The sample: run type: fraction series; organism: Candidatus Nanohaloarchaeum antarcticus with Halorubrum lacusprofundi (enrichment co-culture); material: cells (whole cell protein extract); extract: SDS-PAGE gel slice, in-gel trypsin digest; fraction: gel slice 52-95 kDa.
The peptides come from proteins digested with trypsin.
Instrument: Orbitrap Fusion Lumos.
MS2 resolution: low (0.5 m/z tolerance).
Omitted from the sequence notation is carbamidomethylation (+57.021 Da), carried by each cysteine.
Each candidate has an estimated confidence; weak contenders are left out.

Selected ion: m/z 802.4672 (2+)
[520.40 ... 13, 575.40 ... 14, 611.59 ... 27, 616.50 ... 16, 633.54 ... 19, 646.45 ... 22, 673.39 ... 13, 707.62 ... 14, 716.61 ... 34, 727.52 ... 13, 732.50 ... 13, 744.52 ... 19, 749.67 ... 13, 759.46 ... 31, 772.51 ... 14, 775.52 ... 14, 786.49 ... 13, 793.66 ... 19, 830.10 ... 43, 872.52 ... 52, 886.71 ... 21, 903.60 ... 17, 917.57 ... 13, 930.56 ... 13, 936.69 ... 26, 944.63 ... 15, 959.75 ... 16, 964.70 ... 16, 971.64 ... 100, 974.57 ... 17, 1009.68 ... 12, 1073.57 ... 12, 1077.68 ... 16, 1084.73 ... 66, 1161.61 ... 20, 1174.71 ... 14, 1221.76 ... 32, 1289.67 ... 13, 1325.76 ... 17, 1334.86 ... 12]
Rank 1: TAPLHIVILAAGQGSR
Probability: 99%
Other candidates: none
PTMs: none
Monoisotopic mass: 1602.9206 Da
Share of listed intensity explained: 53%
Bonds covered: 9 of 15
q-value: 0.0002
Neutral mass: 1602.920 Da
Residues whose order the peaks leave open: T1-A2, A11-R16
Fragment annotation: b5 520.40, y6 575.40, y12^2 611.59, b6 633.54, y7 646.45, y14^2 716.61, b7 732.50, y8 759.46, prec-H2O^2 793.66, y9 872.52, y10 971.64, y11 1084.73, y12 1221.76, b14-NH3 1325.76, y13 1334.86